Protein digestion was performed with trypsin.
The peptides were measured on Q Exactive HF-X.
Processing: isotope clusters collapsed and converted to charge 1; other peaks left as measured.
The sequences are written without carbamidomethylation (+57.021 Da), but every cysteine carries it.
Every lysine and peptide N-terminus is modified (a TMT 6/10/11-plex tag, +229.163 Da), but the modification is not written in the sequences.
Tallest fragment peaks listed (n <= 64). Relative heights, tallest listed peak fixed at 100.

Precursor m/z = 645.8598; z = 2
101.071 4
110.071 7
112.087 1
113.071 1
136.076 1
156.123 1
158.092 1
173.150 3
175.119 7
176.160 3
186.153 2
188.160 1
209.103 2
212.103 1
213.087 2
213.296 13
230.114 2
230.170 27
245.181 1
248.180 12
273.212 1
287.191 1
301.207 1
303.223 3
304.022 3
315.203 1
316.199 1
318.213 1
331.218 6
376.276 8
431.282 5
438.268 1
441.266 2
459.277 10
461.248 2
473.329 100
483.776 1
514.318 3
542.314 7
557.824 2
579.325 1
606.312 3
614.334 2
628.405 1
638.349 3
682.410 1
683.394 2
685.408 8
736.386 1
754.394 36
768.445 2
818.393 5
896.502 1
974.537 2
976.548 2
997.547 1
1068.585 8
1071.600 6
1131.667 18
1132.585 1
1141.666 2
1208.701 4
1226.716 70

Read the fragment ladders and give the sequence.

The precursor is at m/z 645.8598, its charge is 2+, and its neutral mass is 1289.705 Da.

y series, C-terminal residue first, counted from water plus a proton (19.018):
y1 376.276: +357.258 = K(+229.16)
y2 473.329: +97.053 = P
y4 685.408: +212.079 = a gap (could be D + P, in either order)
MH+ - last y ion: 605.30 = a gap that this step does not resolve

Beginning at a proton (1.007), read the b ions from the N-terminus:
b1 331.218: +330.211 = T with the terminal +229.16
b2 459.277: +128.059 = Q
b3 606.312: +147.035 = M(+15.99)
b5 818.393: +212.081 = a gap (could be D + P, in either order)
From the last b ion to the whole peptide (MH+ - H2O): 454.31 = a gap (could be K(+229.16) + P, in either order)

So far the sequence reads TQM(ox)[212.081]PK, with masses in place of the unread parts.

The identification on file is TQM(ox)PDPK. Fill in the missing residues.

212.081: PD, 212.080 by calculation
The peptide's calculated mass is 1289.706 Da.

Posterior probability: 0.95
Fragment matches: 101.071 is Imm-Q | 230.170 is tag ion | 303.223 is a1+ | 331.218 is b1+ | 376.276 is y1+ | 431.282 is a2+ | 441.266 is b2-H2O+ | 459.277 is b2+ | 473.329 is y2+ | 542.314 is b3-CH4SO+ | 606.312 is b3+ | 685.408 is y4+ | 754.394 is b5-CH4SO+ | 768.445 is y5-CH4SO+ | 818.393 is b5+ | 896.502 is y6-CH4SO+